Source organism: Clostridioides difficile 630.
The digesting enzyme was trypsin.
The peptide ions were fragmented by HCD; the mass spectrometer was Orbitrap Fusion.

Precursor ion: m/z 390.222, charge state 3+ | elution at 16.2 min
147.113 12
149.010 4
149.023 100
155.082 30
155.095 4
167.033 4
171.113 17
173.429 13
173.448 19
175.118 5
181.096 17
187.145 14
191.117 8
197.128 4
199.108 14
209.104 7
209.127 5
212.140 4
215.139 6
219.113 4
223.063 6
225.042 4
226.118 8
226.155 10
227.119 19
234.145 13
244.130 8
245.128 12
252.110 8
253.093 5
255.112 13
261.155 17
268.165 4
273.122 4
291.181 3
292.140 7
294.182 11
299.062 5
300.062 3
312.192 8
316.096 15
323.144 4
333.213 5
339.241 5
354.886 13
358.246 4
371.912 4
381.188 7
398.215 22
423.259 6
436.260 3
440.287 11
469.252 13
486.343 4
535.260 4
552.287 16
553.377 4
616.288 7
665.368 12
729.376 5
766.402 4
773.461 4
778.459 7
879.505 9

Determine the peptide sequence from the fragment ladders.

Precursor record: m/z 390.222 | charge 3+ | neutral mass 1167.644 Da.

y series, C-terminal end first, starting from the mass of water plus a proton (19.018):
y1 147.113: +128.095 = K
y2 261.155: +114.042 = N
y3 398.215: +137.060 = H
y4 469.252: +71.037 = A
y5 616.288: +147.036 = M(+15.99)
y6 729.376: +113.088 = L/I
Beyond the last y ion, up to the whole peptide (MH+): 439.28 = a stretch of undetermined residues

b series, N-terminal residue first, counted from a proton (1.007):
b2 226.155: +225.148 = possibly K + P (order not shown)
b4 440.287: +214.132 = possibly L/I + T (order not shown)
b5 553.377: +113.090 = L/I

Result: [225.148][214.132]LM[+15.9949]AHNK, incomplete where a mass is shown. I and L are not distinguished.

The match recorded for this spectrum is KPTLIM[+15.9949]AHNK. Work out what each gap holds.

- KP: calculated 225.148, observed 225.148
- TL: calculated 214.132, observed 214.132
Its calculated mass is 1167.643 Da, and the precursor gives 1167.644.

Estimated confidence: high, 99%
Assignments: 147.113 y1 | 209.127 b2-17 | 226.155 b2 | 244.130 y2-17 | 261.155 y2 | 381.188 y3-17 | 398.215 y3 | 423.259 b4-17 | 440.287 b4 | 469.252 y4 | 552.287 y5-64 | 553.377 b5 | 616.288 y5 | 729.376 y6 | 778.459 y7-64 | 879.505 y8-64